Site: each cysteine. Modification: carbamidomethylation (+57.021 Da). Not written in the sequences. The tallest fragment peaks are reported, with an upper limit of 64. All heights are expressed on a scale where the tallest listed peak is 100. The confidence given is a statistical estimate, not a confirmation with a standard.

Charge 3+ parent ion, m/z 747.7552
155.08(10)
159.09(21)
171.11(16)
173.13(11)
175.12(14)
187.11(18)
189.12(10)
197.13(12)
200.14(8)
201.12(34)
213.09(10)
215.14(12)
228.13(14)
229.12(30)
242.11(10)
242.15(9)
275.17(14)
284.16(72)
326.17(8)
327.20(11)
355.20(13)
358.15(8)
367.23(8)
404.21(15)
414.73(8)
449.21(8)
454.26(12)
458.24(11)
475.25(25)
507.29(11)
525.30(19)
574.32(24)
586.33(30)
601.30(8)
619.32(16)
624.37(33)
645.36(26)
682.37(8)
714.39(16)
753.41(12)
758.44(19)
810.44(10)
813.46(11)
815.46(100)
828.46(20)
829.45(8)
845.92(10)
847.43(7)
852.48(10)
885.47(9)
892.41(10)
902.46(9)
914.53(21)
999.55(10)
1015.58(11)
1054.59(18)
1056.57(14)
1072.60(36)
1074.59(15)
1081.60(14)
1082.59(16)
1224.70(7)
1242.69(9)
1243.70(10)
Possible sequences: {"VEPGSIVAVFGLGTVGLAVAEGAK": "99%"}
Modifications: none; Mass error: +1.0 ppm; Intensity explained: 54%; Bonds covered: 17 of 23; Measured neutral mass: 2240.244 Da
Peak assignments:
PG internal	155.08
VA internal	171.11
y2-H2O	200.14
a2	201.12
GLG internal	228.13
b2	229.12
PGS internal	242.11
GLA internal	242.15
y3	275.17
b3	326.17
PGSI internal	355.20
y4	404.21
PGSIV internal	454.26
y5	475.25
PGSIVA internal	525.30
y6	574.32
y7	645.36
b7	682.37
b8	753.41
y8	758.44
y9	815.46
b9	852.48
y10	914.53
b10	999.55
y11	1015.58
y12-H2O	1054.59
b11	1056.57
y12	1072.60
y14-H2O	1224.70
y14	1242.69
y14 13C	1243.70

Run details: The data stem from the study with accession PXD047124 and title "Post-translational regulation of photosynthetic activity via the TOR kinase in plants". The sample was prepared from Nicotiana benthamiana. Conditions of this sample: material: leaf; treatment: AZD-8055 (TOR inhibitor); dose: 10 µM. The peptides come from proteins digested with trypsin. The peptide ions were fragmented by HCD; the mass spectrometer was Q Exactive.